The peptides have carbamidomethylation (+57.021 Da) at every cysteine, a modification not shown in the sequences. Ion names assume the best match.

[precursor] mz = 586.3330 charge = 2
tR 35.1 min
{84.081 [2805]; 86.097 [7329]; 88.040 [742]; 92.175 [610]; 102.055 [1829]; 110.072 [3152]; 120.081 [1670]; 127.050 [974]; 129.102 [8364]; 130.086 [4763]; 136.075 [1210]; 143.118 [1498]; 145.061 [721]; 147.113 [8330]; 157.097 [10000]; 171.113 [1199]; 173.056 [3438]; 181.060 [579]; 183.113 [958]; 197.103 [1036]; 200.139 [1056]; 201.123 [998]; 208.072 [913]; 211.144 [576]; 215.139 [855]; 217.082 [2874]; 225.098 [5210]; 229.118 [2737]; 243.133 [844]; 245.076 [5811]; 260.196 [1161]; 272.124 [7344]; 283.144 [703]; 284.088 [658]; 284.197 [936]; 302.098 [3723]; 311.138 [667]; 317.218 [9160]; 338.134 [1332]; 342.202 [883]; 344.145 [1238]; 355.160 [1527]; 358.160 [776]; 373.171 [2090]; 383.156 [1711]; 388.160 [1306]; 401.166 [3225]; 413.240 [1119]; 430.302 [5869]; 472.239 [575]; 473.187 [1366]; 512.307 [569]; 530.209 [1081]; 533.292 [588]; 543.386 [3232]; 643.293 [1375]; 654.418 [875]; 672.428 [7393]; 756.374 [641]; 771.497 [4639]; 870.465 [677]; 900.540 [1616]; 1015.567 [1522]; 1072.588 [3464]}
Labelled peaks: 147.113 [y1]; 260.196 [y2]; 317.218 [y3]; 430.302 [y4]; 543.386 [y5]; 672.428 [y6]; 771.497 [y7]; 900.540 [y8]; 1015.567 [y9]; 1072.588 [y10]; 157.097 [b2]; 272.124 [b3]; 401.166 [b4]; 130.086 [y1-17]; 654.418 [y6-18]; 383.156 [b4-18]; 129.102 [a2]; 373.171 [a4]; 143.118 [internal IG-28]; 145.061 [internal GD-28]; 171.113 [internal IG]; 173.056 [internal GD]; 201.123 [internal EV-28]; 215.139 [internal EI-28]; 217.082 [internal DE-28]; 229.118 [internal EV]; 243.133 [internal EI]; 245.076 [internal DE]; 284.088 [internal GDE-18]; 284.197 [internal IIG]; 302.098 [internal GDE]; 342.202 [internal VEI]; 344.145 [internal DEV]; 358.160 [internal EVE]; 413.240 [internal EIIG]; 473.187 [internal DEVE]; 84.081 [imm K-17]; 86.097 [imm L/I]; 88.040 [imm D]; 102.055 [imm E]
Suggested sequence: VGDEVEIIGIK
Confidence in the match: 99%
Elemental formula: C52H90N12O18 | Error: +1.6 ppm | Bond coverage: 10 of 10 | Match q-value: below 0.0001 | From protein: Elongation factor Tu (tuf, B6ENS0) | Organism: Aliivibrio salmonicida | Observed mass: 1170.651 Da | Residues the ladder does not order: none

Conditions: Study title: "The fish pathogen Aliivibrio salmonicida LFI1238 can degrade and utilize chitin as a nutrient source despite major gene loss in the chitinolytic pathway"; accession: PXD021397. The biological material was derived from Aliivibrio salmonicida LFI1238. Sample conditions: strain: LFI1238; medium: minimal medium with 1% beta-chitin as sole carbon source; time: mid-exponential phase. Peptides were generated by digestion with trypsin. Recorded with HCD fragmentation (instrument: Q Exactive).